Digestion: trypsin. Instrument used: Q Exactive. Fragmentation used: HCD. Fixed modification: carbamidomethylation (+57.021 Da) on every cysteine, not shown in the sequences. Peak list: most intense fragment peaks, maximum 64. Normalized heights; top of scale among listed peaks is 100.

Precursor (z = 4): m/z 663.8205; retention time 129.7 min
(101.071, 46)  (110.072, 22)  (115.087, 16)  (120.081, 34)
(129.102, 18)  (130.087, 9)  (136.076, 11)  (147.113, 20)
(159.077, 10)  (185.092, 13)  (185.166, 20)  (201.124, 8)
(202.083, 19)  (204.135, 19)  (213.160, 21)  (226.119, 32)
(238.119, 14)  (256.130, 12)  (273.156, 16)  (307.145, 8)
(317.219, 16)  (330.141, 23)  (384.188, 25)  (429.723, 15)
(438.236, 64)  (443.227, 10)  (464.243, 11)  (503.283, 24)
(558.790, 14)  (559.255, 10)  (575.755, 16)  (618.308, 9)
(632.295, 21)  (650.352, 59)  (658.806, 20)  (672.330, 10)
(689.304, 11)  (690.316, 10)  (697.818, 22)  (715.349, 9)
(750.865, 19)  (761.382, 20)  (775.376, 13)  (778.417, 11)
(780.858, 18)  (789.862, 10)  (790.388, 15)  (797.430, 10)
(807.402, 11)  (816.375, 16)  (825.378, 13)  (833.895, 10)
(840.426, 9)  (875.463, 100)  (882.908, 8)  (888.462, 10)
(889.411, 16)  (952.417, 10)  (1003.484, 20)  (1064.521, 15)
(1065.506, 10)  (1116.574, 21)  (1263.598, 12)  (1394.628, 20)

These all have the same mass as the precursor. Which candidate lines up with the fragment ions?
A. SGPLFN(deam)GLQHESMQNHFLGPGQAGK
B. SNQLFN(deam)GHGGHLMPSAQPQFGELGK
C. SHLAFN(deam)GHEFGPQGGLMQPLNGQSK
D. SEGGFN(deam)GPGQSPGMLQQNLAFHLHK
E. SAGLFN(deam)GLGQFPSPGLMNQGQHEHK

Choice B, SNQLFN(deam)GHGGHLMPSAQPQFGELGK.

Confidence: 0.90
Peak annotations:
875.463: y8
438.236: y8 2+
650.352: y6
101.071: immonium Q
120.081: immonium F
226.119: internal QP
384.188: internal PSAQ
503.283: y5
330.141: b3
110.072: immonium H
697.818: b13 2+
632.295: b12 2+
147.113: y1
1394.628: b13
761.382: y7-NH3
204.135: y2
202.083: b2
780.858: b15-H2O 2+
129.102: y1-H2O
317.219: y3
816.375: b16-H2O 2+
575.755: b11 2+
889.411: b17 2+
429.723: y8-NH3 2+
238.119: internal PSA-H2O
185.092: internal PS
825.378: b16 2+
256.130: internal PSA
1263.598: b12
778.417: y7
689.304: b13-NH3 2+
159.077: internal SA
789.862: b15 2+
559.255: internal PQFGE
443.227: b4
130.087: y1-NH3